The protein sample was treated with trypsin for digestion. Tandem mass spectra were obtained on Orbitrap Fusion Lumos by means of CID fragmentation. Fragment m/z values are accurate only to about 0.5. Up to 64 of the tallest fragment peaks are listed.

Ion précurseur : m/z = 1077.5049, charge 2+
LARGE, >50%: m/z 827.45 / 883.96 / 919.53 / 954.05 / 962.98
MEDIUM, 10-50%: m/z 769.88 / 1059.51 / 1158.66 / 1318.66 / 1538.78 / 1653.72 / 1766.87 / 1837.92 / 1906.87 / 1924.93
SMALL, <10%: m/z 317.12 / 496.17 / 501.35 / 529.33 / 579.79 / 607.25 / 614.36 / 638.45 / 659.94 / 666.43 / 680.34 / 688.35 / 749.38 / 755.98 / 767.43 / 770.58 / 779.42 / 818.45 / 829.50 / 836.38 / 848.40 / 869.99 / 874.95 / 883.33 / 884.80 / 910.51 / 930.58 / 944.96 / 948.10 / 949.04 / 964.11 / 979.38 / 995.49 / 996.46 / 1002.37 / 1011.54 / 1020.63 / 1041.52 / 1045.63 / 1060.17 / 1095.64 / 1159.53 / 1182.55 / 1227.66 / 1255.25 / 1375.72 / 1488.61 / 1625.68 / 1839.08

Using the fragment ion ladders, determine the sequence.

With a charge of 2+, the precursor at m/z 1077.5049 amounts to 2152.995 Da as a neutral molecule.

y ladder from the C-terminus, baseline water + proton = 19.018:
y 317.12: +298.10 = an open gap
y 779.42: +462.30 = an open gap
y 996.46: +217.04 = a gap that may be C(+57.02) + G (this step gives no order)
y 1625.68: +629.22 = an open gap
Gap from the last y ion to MH+: 528.32 = a gap that may be L/I + W, after taking off the terminal +229.16 (this step gives no order)

b-ion series, N-terminus onward, starting at 1.007 (a proton):
b 529.33: +528.32 = a gap that may be L/I + W, after taking off the terminal +229.16 (this step gives no order)
b 666.43: +137.10 = H
b 829.50: +163.07 = Y
b 930.58: +101.08 = T
b 1059.51: +128.93 = E
b 1158.66: +99.15 = V
b 1318.66: +160.00 = C(+57.02)
b 1375.72: +57.06 = G
b 1538.78: +163.06 = Y
b 1653.72: +114.94 = D
b 1766.87: +113.15 = L/I
b 1837.92: +71.05 = A
b 1924.93: +87.01 = S
From the last b ion up to MH+ less water: 211.06 = a gap that may be N + P (this step gives no order)

Putting the steps together: (528.32 Da)HYTEVC[+57.0215]GYDLAS(211.06 Da). This is not a full sequence. Any L could be I.

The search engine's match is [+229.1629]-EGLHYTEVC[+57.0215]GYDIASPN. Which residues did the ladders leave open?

528.32 = [+229.1629]-EGL (calculated 528.311)
211.06 = PN (calculated 211.096)
Calculated mass 2152.994 Da; observed 2152.995 Da.

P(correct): 99%
Peaks accounted for: 317.12 (y3), 529.33 (b3), 638.45 (a4), 659.94 (b9^2+), 666.43 (b4), 688.35 (b10^2+), 769.88 (b11^2+), 779.42 (y7), 818.45 (y8-H2O), 827.45 (b12^2+), 829.50 (b5), 869.99 (y15^2+), 883.96 (b13^2+), 919.53 (b14^2+), 930.58 (b6), 954.05 (b15-H2O^2+), 962.98 (b15^2+), 979.38 (y9-NH3), 996.46 (y9), 1011.54 (b16^2+), 1041.52 (b7-H2O), 1059.51 (b7), 1158.66 (b8), 1159.53 (b8 M+1), 1318.66 (b9), 1375.72 (b10), 1538.78 (b11), 1625.68 (y14), 1653.72 (b12), 1766.87 (b13), 1837.92 (b14), 1839.08 (b14 M+1), 1906.87 (b15-H2O), 1924.93 (b15)